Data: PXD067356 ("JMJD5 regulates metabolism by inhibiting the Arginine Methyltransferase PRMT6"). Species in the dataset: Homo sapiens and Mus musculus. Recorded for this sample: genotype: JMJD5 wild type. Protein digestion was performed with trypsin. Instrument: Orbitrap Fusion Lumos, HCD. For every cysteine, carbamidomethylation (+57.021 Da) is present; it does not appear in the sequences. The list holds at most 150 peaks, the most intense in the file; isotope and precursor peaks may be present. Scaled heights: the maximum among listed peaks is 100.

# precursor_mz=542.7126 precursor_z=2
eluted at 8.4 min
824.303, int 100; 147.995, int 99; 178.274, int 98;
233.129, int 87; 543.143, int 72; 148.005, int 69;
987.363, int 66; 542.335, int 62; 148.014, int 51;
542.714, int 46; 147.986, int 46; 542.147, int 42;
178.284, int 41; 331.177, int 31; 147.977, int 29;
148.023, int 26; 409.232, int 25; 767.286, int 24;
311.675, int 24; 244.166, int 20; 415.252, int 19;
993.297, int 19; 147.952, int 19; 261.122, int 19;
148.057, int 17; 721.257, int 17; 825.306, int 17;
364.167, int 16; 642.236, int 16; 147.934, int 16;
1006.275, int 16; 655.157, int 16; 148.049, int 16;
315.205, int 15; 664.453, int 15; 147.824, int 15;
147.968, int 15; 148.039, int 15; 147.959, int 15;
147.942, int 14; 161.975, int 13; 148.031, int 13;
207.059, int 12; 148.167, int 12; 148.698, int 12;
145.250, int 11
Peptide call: PYGCNECGK
Match probability: 50%
Alternatives: PYDCGQCGK, 40%
Neutral mass: 1083.411 Da
Peak identities under the best match: {"233.129": "a2", "261.122": "b2", "364.167": "y3", "542.714": "precursor++", "721.257": "b6", "767.286": "y6", "824.303": "y7", "825.306": "y7 13C", "987.363": "y8"}